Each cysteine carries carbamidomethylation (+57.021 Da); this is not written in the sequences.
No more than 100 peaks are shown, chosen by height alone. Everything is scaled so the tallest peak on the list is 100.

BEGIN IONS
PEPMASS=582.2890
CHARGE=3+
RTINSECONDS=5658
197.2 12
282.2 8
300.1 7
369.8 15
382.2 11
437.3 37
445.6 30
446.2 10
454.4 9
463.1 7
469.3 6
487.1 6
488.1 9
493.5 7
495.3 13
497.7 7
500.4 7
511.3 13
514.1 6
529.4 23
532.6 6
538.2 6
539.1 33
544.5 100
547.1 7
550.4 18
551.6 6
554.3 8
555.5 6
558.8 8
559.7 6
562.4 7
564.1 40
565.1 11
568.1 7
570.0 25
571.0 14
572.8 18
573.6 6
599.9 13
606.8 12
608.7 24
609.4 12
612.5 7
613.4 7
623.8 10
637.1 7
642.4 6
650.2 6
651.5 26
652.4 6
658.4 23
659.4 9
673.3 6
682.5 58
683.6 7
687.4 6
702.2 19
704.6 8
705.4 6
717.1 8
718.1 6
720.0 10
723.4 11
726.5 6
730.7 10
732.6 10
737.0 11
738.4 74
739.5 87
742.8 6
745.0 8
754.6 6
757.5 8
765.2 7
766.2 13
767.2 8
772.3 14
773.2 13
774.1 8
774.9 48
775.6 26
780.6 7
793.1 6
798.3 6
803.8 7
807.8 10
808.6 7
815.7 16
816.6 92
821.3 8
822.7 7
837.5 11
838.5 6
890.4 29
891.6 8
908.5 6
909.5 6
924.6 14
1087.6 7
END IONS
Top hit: MMYEFNGITYIGIGK(+8) (confidence 60%) / other (confidence 40%)
Ion assignments: 382.2 y4 | 437.3 b7^2+ or y8^2+ | 495.3 y5 | 544.5 b9^2+ | 658.4 y6 | 659.4 y6 isotope | 682.5 b11^2+ | 702.2 b5 | 807.8 y14^2+

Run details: The sample originates from Staphylococcus aureus subsp. aureus str. Newman. Digest: trypsin. The fragmentation method was CID. Fragment masses are of low resolution, good to about 0.5 m/z.